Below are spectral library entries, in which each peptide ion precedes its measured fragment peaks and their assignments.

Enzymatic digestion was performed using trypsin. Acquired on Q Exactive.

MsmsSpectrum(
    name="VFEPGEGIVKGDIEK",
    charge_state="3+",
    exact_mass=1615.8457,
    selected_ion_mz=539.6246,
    data=[(110.072,4),(120.081,100,"imm F"),(129.103,16,"y1-H2O+"),(130.087,8,"y1-NH3+"),(147.113,9,"y1+"),(155.082,7,"internal PG"),(157.098,5),(173.129,4),(175.119,6),(181.098,3),(187.072,7,"internal GE"),(191.118,10),(203.103,5),(209.093,5),(219.116,6),(219.149,32,"a2+"),(244.094,7,"internal GEG"),(247.144,10,"b2+"),(249.124,7,"internal FE-CO"),(258.146,6,"y2-H2O+"),(277.118,4,"internal FE"),(284.125,6,"internal EPG"),(341.147,6,"internal PGEG"),(389.242,4,"y3+"),(426.235,7),(452.181,4),(454.229,4,"internal PGEGI"),(462.253,4),(497.285,3),(513.315,6),(561.289,9,"y5+"),(575.337,4),(676.383,7),(689.385,9,"y6+"),(788.449,10,"y7+"),(861.461,15),(932.505,4),(958.558,9,"y9+"),(1144.634,8,"y11+"),(1241.672,13,"y12+")]
)
Certainty: 99%